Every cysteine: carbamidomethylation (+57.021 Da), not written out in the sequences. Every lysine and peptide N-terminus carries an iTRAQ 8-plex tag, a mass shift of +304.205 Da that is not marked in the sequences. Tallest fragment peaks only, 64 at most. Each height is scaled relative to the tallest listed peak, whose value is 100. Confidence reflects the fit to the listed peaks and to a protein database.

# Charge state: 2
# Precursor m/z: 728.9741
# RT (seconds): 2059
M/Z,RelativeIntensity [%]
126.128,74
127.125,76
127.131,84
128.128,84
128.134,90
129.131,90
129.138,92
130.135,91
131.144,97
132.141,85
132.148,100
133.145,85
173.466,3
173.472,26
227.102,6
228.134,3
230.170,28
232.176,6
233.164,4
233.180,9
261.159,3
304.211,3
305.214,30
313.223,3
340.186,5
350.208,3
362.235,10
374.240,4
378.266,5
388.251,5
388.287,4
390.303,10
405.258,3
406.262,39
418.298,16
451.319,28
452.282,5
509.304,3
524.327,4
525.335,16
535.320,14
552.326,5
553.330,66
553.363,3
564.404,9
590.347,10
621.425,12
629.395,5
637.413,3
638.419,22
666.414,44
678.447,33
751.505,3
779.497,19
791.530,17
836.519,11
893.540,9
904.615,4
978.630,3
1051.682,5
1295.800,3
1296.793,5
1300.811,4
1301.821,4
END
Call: TFILGGLK (confidence 0.99)
PTMs: only the fixed ones | Calculated mass: 1455.9275 Da | Mass error: +4.2 ppm | Share of listed intensity explained: 24% | Bond coverage: 7 of 7 | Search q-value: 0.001 | Protein match: Glutamate--tRNA ligase, cytoplasmic (GUS1, P46655) | Protein positions: 109-116 | Organism: Saccharomyces cerevisiae
Explained peaks:
228.134: int LGG
305.214: intact tag
374.240: int FIL
378.266: a1
406.262: b1
451.319: y1
525.335: a2
535.320: b2-H2O
553.330: b2
564.404: y2
621.425: y3
638.419: a3
666.414: b3
678.447: y4
751.505: a4
779.497: b4
791.530: y5
836.519: b5
893.540: b6
904.615: y6
1051.682: y7

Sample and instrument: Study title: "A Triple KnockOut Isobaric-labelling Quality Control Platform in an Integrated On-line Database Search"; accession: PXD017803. Taxonomy: Saccharomyces cerevisiae. Proteolysis: trypsin. The peptide ions were fragmented by HCD.